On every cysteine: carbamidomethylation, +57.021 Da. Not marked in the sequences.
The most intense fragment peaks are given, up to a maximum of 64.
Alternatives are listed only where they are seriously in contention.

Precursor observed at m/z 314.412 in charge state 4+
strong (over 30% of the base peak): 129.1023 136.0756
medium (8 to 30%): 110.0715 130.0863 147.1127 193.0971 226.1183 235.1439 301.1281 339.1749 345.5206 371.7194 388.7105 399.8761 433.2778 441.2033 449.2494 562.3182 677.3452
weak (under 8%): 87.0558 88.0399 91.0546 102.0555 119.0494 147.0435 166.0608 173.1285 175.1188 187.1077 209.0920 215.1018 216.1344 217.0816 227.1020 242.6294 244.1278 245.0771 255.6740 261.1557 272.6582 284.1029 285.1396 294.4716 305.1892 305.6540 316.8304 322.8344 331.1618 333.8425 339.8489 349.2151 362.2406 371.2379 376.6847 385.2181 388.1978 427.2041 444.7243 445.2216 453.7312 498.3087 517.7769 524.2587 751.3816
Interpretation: GYHHRTEINK
Confidence: 0.75
Competing matches: GYHHRTELNK (0.15)
I/L variants: identical fragment masses.
Peak assignments under the best match: Imm-Y at 136.0756 | y1-H2O at 129.1023 | a2 at 193.0971 | y8+++ at 345.5206 | Imm-H at 110.0715 | y1 at 147.1127 | b7++ at 441.2033 | y1-NH3 at 130.0863 | y9+++ at 399.8761 | y7++ at 449.2494 | internal YH at 301.1281 | y2 at 261.1557 | Imm-N at 87.0558 | internal HRTE at 524.2587 | y2-NH3 at 244.1278 | y8++ at 517.7769 | b7+++ at 294.4716 | Imm-E at 102.0555 | b6++ at 376.6847
Probable second peptide in the scan: YVDEASKK (3+, m/z 313.83): y3 at 362.2406 | y4 at 433.2778 | y5 at 562.3182 | y6 at 677.3452

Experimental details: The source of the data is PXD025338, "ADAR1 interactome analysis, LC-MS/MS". Source organism: Homo sapiens. Recorded for this sample: strain: HEK-293T; material: cells. The digesting enzyme was trypsin. These are HCD spectra acquired on Q Exactive.